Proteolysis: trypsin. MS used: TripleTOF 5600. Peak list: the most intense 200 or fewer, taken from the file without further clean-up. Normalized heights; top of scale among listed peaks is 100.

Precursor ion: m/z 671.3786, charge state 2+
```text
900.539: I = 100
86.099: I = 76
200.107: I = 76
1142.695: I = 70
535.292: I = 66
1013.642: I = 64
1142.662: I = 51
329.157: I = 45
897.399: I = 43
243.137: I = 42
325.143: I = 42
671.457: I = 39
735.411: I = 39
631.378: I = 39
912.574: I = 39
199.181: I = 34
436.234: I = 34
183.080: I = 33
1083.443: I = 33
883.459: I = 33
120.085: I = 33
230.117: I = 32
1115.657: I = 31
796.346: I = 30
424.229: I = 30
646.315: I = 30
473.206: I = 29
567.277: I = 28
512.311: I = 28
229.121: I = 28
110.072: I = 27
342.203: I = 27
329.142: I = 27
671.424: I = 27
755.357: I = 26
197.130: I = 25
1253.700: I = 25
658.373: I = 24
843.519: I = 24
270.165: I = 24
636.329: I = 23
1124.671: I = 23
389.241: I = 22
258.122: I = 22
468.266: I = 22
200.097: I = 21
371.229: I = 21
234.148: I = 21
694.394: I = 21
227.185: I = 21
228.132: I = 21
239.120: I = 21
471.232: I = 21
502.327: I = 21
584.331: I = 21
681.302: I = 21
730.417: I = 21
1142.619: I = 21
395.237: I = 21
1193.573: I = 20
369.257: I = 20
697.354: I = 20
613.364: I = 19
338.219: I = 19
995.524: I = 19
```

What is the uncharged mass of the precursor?
It is 1340.743 Da, since (m/z − 1.00728) × 2 gives that value.

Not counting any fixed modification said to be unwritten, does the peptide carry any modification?
None to report.

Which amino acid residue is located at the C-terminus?
It is lysine (K).

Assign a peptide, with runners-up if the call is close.
  AQELGLVELLEK 90%

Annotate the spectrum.
* 900.54 = y8
* 86.10 = imm L/I
* 200.11 = b2
* 1013.64 = y9
* 1142.66 = y10
* 631.38 = y5
* 183.08 = b2-NH3
* 342.20 = int LVE
* 329.14 = b3
* 1253.70 = y11-NH3
* 843.52 = y7
* 1124.67 = y10-H2O
* 389.24 = y3
* 371.23 = y3-H2O
* 502.33 = y4
* 613.36 = y5-H2O